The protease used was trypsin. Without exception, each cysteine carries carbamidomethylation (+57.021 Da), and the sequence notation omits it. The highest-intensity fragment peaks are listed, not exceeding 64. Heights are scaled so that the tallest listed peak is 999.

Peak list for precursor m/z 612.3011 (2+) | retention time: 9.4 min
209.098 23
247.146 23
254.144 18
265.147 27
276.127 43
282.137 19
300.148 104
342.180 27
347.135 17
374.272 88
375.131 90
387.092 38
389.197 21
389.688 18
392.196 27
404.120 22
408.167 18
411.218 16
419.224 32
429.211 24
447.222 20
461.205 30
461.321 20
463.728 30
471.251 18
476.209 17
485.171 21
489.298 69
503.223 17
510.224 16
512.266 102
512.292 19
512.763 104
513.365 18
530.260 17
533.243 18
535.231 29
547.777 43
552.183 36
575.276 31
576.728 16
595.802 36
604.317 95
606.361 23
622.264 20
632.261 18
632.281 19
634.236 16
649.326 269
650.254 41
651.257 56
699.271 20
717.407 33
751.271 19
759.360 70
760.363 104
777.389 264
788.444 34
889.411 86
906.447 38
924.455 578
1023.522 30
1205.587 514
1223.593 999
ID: EAVFQCDVKK
Assignment confidence: 0.99
Share of listed intensity explained: 65%
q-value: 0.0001
Observed mass: 1222.588 Da
Fragment assignments: 300.15 is b3, 374.27 is y3, 375.13 is internal CDV, 389.20 is y6^2+, 404.12 is internal QCD, 419.22 is a4, 429.21 is b4-H2O, 447.22 is b4, 489.30 is y4, 503.22 is internal CDVK, 512.27 is y8^2+, 512.76 is y8^2+ iso1, 535.23 is internal VFQC, 547.78 is y9^2+, 575.28 is b5, 649.33 is y5, 760.36 is y6-NH3, 777.39 is y6, 906.45 is y7-H2O, 924.46 is y7, 1023.52 is y8, 1223.59 is prec